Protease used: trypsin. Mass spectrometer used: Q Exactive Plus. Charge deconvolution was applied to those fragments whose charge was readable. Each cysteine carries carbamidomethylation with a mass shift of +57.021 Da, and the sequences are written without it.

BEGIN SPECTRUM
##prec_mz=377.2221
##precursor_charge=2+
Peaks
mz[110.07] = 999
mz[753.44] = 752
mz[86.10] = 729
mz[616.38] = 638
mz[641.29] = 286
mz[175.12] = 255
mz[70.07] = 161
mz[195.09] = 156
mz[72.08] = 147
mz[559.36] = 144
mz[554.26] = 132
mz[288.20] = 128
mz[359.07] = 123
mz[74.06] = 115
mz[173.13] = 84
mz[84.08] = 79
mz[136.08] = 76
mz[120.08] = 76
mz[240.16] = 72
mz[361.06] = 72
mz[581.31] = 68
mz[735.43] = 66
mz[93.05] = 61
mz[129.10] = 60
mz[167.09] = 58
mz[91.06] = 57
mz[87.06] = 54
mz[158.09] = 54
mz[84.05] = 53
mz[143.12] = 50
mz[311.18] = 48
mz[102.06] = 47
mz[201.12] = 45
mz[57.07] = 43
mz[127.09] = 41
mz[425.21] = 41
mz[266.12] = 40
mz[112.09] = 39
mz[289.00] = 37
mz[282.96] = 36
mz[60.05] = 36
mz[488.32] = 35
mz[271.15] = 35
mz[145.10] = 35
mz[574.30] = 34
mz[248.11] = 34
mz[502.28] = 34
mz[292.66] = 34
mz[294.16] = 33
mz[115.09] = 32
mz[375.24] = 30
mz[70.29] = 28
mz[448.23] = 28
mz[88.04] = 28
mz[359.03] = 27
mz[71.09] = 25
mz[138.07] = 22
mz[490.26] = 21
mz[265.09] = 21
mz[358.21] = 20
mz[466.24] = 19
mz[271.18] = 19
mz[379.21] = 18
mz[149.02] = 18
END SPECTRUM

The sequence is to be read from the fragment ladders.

Taking the precursor at m/z 377.2221 with its charge of 2+, we get a neutral mass of 752.430 Da.

From the C-terminus, the y series, with water plus one proton (19.018) as its origin:
y1 175.12: +156.10 = R
y2 288.20: +113.08 = L/I
y3 375.24: +87.04 = S
y4 488.32: +113.08 = L/I
y5 559.36: +71.04 = A
y6 616.38: +57.02 = G
Last y -> MH+ (whole peptide): 137.06 = H

b series, N-terminal end first, starting from the mass of a proton (1.007):
b2 195.09: +194.08 = maybe G + H; order not shown
b3 266.12: +71.03 = A
b4 379.21: +113.09 = L/I
b5 466.24: +87.03 = S
From the end of the b ladder to the whole peptide (MH+, less water): 269.19 = maybe L/I + R; order not shown

Result: HGALSIR, 752.429 Da (calculated). The mass differences alone cannot distinguish L from I.

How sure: 0.99
Fragment assignments: imm H 110.07, precursor 753.44, imm L/I 86.10, y6 616.38, y1 175.12, b2 195.09, y5 559.36, y2 288.20, LS-CO internal 173.13, a2 167.09, y1-NH3 158.09, LS internal 201.12, b3 266.12, imm R-NH3 112.09, imm S 60.05, y4 488.32, b3-H2O 248.11, y3 375.24, b5-H2O 448.23, y3-NH3 358.21, b5 466.24, y2-NH3 271.18, b4 379.21